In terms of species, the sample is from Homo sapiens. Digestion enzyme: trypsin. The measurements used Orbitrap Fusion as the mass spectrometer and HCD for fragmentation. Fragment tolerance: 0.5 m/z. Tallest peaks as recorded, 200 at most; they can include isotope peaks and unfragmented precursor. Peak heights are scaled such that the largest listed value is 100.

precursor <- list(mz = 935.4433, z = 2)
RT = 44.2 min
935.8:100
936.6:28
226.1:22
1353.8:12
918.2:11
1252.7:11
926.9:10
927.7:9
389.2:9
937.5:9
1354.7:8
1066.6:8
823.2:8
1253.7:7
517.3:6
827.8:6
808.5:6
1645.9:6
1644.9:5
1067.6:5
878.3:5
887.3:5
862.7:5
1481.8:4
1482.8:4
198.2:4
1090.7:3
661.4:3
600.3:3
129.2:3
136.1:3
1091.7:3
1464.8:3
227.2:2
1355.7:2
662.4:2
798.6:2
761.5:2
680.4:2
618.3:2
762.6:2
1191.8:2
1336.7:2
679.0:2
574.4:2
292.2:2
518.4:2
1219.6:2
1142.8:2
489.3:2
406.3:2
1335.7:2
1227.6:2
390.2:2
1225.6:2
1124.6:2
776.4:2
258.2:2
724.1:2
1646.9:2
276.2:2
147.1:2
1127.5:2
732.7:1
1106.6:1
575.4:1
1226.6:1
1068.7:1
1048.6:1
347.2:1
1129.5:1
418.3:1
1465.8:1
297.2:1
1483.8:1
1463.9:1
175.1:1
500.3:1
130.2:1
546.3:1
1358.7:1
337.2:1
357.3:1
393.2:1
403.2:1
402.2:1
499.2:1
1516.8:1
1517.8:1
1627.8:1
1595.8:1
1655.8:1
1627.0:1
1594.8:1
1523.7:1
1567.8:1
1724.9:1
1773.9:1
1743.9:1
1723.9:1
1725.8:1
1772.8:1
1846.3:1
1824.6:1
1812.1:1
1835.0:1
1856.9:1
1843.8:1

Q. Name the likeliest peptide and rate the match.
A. {"PQYQTWEEFSRAAEK": "very strong"}

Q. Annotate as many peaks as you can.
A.
  147.1 y1 +K
  276.2 y2 +E
  347.2 y3 +A
  418.3 y4 +A
  574.4 y5 +R
  661.4 y6 +S
  808.5 y7 +F
  937.5 y8 +E
  1066.6 y9 +E
  1252.7 y10 +W
  1353.8 y11 +T
  1481.8 y12 +Q
  1644.9 y13 +Y
  823.2 y13^2
  1772.8 y14 +Q
  887.3 y14^2
  226.1 b2 +PQ
  389.2 b3 +Y
  517.3 b4 +Q
  618.3 b5 +T
  1523.7 b12
  1594.8 b13 +A
  1723.9 b14 +E
  862.7 b14^2
  129.2 y1-18
  258.2 y2-18
  1048.6 y9-18
  1335.7 y11-18
  1336.7 y11-17
  1463.9 y12-18
  1464.8 y12-17
  1627.0 y13-18
  1627.8 y13-17
  499.2 b4-18
  500.3 b4-17
  600.3 b5-18
  198.2 a2
  489.3 a4
  776.4 a6
  926.9 parent-18^2
  136.1 immonium Y
  390.2 b3+i
  518.4 b4+i
  1067.6 y9+i
  1253.7 y10+i
  1354.7 y11+i
  1465.8 y12-17+i
  1482.8 y12+i
  1645.9 y13+i

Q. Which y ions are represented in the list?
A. y1, y2, y3, y4, y5, y6, y7, y8, y9, y10, y11, y12, y13 and y14.

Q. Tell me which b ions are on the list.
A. b2, b3, b4, b5, b12, b13 and b14.

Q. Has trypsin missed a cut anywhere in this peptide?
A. No cut occurred after R11, so the count is 1.